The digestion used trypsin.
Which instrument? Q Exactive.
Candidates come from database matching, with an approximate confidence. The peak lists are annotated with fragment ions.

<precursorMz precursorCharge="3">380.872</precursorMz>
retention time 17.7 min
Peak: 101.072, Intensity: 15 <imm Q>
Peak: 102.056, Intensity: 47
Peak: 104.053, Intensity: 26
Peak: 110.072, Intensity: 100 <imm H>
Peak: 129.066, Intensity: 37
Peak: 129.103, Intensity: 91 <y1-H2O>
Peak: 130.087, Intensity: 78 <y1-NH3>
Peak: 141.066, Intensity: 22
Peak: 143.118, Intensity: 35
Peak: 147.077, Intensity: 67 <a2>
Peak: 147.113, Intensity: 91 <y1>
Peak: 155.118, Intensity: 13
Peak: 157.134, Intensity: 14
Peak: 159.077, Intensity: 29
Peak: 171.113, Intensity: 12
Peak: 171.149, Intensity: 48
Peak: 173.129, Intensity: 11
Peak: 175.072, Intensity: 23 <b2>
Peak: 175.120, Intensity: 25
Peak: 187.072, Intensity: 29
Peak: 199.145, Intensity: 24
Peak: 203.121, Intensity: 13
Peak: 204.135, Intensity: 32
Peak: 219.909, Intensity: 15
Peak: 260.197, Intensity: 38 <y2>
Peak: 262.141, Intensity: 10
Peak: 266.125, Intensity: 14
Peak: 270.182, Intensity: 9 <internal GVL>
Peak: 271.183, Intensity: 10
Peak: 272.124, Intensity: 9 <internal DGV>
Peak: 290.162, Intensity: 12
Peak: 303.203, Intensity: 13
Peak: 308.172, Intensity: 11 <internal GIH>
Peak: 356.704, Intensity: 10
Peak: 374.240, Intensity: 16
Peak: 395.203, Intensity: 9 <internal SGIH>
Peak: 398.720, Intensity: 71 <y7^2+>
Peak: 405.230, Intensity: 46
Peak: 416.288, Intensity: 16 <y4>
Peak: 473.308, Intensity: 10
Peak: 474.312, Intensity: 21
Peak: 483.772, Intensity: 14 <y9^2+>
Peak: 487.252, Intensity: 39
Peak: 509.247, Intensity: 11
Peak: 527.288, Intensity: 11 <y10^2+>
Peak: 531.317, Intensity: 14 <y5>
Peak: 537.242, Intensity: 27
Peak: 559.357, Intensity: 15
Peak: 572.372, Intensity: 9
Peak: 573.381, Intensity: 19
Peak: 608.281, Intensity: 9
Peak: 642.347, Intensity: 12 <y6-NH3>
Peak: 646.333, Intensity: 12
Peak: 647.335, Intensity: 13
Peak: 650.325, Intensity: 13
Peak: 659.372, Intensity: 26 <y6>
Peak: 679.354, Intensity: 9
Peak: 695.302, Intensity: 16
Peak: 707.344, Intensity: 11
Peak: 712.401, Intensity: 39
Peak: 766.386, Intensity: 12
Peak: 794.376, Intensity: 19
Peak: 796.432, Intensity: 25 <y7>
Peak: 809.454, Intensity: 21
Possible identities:
#1 SSGIHQDGVLK (99%)
Elemental formula: C48H81N15O17
Theoretical neutral mass: 1139.5935 Da
Intensity explained: 45%
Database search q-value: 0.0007
Termini: one end was not made by the enzyme
Order not fixed by the main ion series: G3-I4, G8-V9